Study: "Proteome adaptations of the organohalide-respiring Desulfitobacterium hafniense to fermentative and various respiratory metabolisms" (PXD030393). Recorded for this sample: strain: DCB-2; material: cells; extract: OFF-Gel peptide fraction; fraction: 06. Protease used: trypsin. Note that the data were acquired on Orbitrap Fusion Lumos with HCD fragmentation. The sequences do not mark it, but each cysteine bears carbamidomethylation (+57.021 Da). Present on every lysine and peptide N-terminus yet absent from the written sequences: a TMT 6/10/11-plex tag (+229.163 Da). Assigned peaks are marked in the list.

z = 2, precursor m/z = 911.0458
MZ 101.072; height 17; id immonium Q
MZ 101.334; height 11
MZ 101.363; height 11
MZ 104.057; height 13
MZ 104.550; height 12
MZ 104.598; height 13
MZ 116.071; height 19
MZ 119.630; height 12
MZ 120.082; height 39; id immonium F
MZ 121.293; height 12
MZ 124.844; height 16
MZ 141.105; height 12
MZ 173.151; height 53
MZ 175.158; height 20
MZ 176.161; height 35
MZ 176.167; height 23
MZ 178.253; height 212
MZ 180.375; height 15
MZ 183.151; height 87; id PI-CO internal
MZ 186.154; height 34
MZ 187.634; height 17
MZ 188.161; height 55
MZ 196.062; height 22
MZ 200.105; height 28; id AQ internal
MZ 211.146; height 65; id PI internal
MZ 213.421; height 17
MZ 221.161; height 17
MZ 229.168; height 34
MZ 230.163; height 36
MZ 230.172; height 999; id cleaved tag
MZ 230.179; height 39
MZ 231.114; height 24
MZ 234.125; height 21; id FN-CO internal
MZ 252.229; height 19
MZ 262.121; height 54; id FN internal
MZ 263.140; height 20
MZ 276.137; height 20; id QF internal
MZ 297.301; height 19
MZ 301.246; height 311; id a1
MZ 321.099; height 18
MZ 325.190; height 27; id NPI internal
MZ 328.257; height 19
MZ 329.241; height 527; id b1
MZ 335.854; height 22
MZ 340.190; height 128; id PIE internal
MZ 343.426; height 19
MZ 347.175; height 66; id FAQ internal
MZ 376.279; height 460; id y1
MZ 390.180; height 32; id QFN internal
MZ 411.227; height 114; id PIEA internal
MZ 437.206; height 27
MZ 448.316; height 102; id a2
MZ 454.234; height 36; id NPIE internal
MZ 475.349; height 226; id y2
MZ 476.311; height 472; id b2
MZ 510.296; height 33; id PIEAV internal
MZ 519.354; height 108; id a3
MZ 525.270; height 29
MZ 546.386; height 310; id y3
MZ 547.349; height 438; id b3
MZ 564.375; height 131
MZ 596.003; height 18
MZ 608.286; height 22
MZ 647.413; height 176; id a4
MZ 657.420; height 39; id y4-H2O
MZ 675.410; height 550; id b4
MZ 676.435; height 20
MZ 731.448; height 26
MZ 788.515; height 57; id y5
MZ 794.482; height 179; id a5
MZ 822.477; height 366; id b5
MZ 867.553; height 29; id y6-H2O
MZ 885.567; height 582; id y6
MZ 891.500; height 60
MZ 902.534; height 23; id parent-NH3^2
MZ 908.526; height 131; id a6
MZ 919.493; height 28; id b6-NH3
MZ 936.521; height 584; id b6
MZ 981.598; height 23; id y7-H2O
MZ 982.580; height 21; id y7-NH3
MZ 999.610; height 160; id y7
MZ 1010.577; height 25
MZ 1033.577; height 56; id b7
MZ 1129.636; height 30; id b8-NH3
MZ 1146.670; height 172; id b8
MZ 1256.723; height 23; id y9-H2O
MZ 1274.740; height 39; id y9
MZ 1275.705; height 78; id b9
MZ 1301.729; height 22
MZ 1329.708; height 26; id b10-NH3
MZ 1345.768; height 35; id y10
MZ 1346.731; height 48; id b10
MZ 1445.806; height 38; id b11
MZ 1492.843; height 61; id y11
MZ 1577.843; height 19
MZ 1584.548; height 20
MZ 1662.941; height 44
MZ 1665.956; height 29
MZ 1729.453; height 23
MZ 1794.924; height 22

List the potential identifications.
#1 VFAQFNPIEAVK, probability 0.99

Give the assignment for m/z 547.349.
The ion observed at m/z 547.349 is b3. It represents the first 3 residues (VFA), charge 1+.

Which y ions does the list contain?
y1, y2, y3, y5, y6, y7, y9, y10 and y11.